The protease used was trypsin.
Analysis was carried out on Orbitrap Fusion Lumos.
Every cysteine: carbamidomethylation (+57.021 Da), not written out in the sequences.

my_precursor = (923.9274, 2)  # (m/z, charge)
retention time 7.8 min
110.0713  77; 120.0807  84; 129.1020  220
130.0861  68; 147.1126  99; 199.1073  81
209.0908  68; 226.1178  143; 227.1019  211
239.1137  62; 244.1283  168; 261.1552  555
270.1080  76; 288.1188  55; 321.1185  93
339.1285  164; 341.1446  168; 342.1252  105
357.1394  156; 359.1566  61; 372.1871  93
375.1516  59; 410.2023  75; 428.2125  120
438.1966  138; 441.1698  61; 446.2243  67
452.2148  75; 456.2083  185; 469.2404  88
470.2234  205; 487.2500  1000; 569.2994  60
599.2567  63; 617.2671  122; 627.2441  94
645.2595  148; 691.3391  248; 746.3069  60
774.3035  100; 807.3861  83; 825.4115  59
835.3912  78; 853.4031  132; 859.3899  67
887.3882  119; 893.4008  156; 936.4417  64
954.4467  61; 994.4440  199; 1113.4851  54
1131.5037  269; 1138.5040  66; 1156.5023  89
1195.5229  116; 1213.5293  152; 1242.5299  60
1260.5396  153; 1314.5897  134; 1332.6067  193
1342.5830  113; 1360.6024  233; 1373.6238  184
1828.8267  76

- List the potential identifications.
  1. EGTSVLEHTSDGFPENK (secure)

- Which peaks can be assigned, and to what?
  110.07 = Imm-H | 120.08 = Imm-F | 129.10 = y1-H2O | 130.09 = y1-NH3 | 147.11 = y1 | 199.11 = int. PE-CO | 209.09 = int. PE-H2O | 227.10 = int. PE | 239.11 = int. HT | 244.13 = y2-NH3 | 261.16 = y2 | 270.11 = b3-H2O | 288.12 = b3 | 341.14 = int. PEN | 357.14 = b4-H2O | 372.19 = y3-H2O | 375.15 = b4 | 438.20 = y8-H2O²⁺ | 441.17 = int. HTSD | 456.21 = b5-H2O | 469.24 = y4-H2O | 470.22 = y4-NH3 | 487.25 = y4 | 691.34 = y6 | 825.41 = a8 | 835.39 = b8-H2O | 853.40 = b8 | 893.40 = y8 | 936.44 = b9-H2O | 954.45 = b9 | 994.44 = y9 | 1113.49 = y10-H2O | 1131.50 = y10 | 1138.50 = b11-H2O | 1156.50 = b11 | 1195.52 = b12-H2O | 1213.53 = b12 | 1242.53 = y11-H2O | 1260.54 = y11 | 1332.61 = a13 | 1342.58 = b13-H2O | 1360.60 = b13 | 1373.62 = y12

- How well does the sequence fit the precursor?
  The theoretical m/z is 923.9263, which gives an error of +1.2 ppm.